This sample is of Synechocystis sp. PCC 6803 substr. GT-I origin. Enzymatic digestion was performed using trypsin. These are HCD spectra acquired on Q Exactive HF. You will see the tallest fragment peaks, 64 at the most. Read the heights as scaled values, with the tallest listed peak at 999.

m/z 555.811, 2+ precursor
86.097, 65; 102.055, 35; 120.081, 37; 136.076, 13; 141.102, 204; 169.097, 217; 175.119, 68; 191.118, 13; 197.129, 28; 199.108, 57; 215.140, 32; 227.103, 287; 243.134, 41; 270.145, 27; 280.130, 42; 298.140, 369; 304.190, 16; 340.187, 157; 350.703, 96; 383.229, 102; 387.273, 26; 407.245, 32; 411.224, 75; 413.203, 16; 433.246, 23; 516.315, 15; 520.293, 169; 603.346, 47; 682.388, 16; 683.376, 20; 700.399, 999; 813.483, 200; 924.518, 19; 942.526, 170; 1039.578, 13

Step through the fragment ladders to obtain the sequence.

Charge 2+ and m/z 555.811 put the neutral mass of the precursor at 1109.607 Da.

For the y series, read from the C-terminus and start from water plus a proton (19.018):
y1 175.119: +156.101 = R
y3 387.273: +212.154 = a gap that could be L/I + V
y4 516.315: +129.042 = E
y5 603.346: +87.031 = S
y6 700.399: +97.053 = P
y7 813.483: +113.084 = L/I
y8 942.526: +129.043 = E
y9 1039.578: +97.052 = P
Last y ion to MH+: 71.04 = A

b series, read from the N-terminus, beginning at a proton (1.007):
b2 169.097: +168.090 = a gap that could be A + P
b3 298.140: +129.043 = E
b4 411.224: +113.084 = L/I

Together the steps give APELPSE[212.154 Da]R, with each open stretch written as its mass. L = Leu or Ile.

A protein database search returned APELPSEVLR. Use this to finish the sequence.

212.154: VL, 212.152 by calculation
The peptide's calculated mass is 1109.608 Da.

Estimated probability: 99%
Assigned peaks: {"y_6": 700.399, "b_3": 298.140, "int. PE": 227.103, "b_2": 169.097, "a_2": 141.102, "y_7": 813.483, "y_8": 942.526, "y_9^2": 520.293, "int. PEL": 340.187, "a_4": 383.229, "y_6^2": 350.703, "b_4": 411.224, "y_1": 175.119, "L/I immonium": 86.097, "int. PE-CO": 199.108, "y_5": 603.346, "b_3-H2O": 280.130, "int. EL": 243.134, "E immonium": 102.055, "int. EL-CO": 215.140, "y_7^2": 407.245, "a_3": 270.145, "y_3": 387.273, "y_6-NH3": 683.376, "y_8-H2O": 924.518, "y_6-H2O": 682.388, "int. PSEV": 413.203, "y_4": 516.315, "y_9": 1039.578}